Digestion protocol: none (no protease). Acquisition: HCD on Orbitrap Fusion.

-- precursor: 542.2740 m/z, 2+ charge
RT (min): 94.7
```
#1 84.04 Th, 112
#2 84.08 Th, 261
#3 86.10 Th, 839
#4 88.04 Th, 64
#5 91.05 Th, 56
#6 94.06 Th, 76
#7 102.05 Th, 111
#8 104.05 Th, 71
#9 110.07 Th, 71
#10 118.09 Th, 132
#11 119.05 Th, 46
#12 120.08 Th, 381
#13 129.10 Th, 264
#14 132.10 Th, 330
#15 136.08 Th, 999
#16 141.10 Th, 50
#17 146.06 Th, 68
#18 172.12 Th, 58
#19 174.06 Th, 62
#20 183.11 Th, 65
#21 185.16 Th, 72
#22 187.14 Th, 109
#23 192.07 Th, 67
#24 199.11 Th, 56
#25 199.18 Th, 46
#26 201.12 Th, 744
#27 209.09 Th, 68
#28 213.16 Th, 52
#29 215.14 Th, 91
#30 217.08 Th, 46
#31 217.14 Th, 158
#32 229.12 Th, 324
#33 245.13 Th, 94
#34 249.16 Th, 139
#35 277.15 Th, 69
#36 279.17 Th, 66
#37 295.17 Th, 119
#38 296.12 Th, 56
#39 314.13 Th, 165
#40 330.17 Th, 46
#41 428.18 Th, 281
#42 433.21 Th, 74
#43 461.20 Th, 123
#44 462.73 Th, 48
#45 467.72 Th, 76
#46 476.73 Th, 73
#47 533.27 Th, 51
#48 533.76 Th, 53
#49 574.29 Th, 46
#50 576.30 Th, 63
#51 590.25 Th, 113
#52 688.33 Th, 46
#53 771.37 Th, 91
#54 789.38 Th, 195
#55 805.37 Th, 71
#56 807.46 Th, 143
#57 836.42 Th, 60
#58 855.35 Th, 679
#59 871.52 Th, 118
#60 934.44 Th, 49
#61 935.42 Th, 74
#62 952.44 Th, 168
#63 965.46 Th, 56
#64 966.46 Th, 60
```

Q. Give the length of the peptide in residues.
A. 9 residues in total.

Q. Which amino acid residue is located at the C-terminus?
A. Leucine or isoleucine, L/I.

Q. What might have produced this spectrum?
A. MLTDLNTYL
Posterior probability: 99%

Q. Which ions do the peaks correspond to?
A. 132.10 (y1), 295.17 (y2), 245.13 (b2), 461.20 (b4), 574.29 (b5), 688.33 (b6), 789.38 (b7), 952.44 (b8), 277.15 (y2-18), 771.37 (b7-18), 934.44 (b8-18), 935.42 (b8-17), 217.14 (a2), 433.21 (a4), 533.27 (precursor-18^2), 533.76 (precursor-17^2), 330.17 (LTD internal), 86.10 (imm(L/I)), 88.04 (imm(D)), 104.05 (imm(M)), 136.08 (imm(Y))

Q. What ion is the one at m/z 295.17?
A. It is y2 at m/z 295.17: the last 2 residues (YL), charge 1+.